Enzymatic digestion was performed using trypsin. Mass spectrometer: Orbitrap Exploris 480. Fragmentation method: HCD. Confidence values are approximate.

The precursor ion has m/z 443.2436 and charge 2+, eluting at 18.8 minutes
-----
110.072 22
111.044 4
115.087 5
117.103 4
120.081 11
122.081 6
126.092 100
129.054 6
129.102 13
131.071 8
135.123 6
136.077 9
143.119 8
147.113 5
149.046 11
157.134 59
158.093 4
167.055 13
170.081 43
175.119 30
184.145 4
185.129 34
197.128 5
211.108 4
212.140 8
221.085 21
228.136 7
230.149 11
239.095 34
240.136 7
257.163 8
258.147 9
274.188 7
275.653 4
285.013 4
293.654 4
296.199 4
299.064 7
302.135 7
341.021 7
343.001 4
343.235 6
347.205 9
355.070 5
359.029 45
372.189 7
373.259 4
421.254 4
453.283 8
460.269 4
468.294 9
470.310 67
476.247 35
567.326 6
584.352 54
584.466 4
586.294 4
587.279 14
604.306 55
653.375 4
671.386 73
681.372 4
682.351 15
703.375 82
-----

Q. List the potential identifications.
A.
1. K[+86.0004]SNPVVR: 0.99

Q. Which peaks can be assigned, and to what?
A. y1-NH3 at 158.093; y1 at 175.119; y2-NH3 at 257.163; y2 at 274.188; int(PVV) at 296.199; b2 at 302.135; y3 at 373.259; y4-NH3 at 453.283; y4 at 470.310; y5-NH3 at 567.326; y5 at 584.352; y6-H2O at 653.375; y6 at 671.386